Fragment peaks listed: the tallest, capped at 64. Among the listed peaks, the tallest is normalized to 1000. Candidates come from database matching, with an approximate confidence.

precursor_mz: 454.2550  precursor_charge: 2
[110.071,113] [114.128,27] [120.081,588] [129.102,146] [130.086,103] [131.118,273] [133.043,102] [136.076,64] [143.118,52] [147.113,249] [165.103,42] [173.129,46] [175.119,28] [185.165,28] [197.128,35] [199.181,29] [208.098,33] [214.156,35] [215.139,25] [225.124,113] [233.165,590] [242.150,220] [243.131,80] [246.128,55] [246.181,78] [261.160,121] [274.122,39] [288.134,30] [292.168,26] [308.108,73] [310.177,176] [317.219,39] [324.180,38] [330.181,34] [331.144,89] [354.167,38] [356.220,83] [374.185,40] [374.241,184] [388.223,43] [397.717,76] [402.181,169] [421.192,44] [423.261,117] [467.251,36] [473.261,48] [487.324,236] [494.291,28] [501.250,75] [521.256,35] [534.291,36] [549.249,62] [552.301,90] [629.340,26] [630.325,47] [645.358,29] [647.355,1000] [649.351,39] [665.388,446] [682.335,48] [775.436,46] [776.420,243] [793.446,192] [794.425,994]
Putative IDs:
1. IFC[Carbamidomethyl]LGAVK (90%)
Chemical formula: C42H70N10O10S
Precursor mass error: -4.7 ppm
Intensity explained: 63%
Bonds covered: 7 of 7
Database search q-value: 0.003
Protein: Nicotinamide N-methyltransferase (Nnmt, O55239)
Order taken from the database: none
Peak assignments:
y1+: 147.11
y2+: 246.18
y3+: 317.22
y4+: 374.24
y5+: 487.32
y6+: 647.36
y6++: 324.18
y7+: 794.43
y7++: 397.72
b2+: 261.16
b3+: 421.19
y1-H2O+: 129.10
y1-NH3+: 130.09
y6-NH3+: 630.33
a2+: 233.17
int LGA: 242.15
int C[Carbamidomethyl]L-CO: 246.13
int C[Carbamidomethyl]L: 274.12
int FC[Carbamidomethyl]: 308.11
int C[Carbamidomethyl]LG: 331.14
int C[Carbamidomethyl]LGA: 402.18
immonium F: 120.08
immonium C(cam): 133.04

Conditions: Source species: Mus musculus. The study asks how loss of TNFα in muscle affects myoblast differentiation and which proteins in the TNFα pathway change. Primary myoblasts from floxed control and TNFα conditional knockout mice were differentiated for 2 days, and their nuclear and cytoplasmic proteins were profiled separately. Experimental condition: material: primary myoblasts; genotype: floxed control (Tnf flox); time: 2 days differentiation; extract: cytoplasmic protein fraction. Digested with trypsin. Note that the data were acquired on Orbitrap Exploris 480 with HCD fragmentation.